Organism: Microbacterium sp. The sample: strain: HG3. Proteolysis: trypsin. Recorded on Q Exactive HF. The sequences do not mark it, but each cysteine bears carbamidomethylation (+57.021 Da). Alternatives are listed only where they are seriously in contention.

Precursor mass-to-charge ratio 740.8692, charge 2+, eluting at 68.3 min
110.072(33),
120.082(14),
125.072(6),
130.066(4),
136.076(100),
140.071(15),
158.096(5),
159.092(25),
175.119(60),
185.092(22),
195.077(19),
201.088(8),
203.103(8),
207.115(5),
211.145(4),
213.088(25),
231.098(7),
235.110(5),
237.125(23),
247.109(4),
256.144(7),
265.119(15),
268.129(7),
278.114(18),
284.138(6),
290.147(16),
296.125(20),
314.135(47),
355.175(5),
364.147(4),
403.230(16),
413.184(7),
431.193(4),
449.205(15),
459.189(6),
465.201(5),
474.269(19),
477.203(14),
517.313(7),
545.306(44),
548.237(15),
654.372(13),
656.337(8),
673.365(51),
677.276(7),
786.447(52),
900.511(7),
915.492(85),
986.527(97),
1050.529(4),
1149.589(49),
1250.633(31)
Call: ETTYAELQAAIDR
ID confidence: 0.99
Also possible: none close
Mods: none; Formula: C63H101N17O24; Mass error: +2.2 ppm; Bonds covered: 11 of 12; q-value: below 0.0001; Precursor neutral mass: 1479.724 Da; Residues whose order the peaks leave open: E1-T2
Labelled peaks: 136.076 -> Imm-Y, 175.119 -> y1, 201.088 -> internal AE, 203.103 -> a2, 207.115 -> internal YA-CO, 213.088 -> b2-H2O, 231.098 -> b2, 235.110 -> internal YA, 237.125 -> internal TY-CO, 247.109 -> internal TY-H2O, 265.119 -> internal TY, 290.147 -> y2, 314.135 -> b3-H2O, 403.230 -> y3, 465.201 -> internal TYAE, 474.269 -> y4, 477.203 -> b4-H2O, 545.306 -> y5, 548.237 -> b5-H2O, 656.337 -> y6-NH3, 673.365 -> y6, 677.276 -> b6-H2O, 786.447 -> y7, 915.492 -> y8, 986.527 -> y9, 1149.589 -> y10, 1250.633 -> y11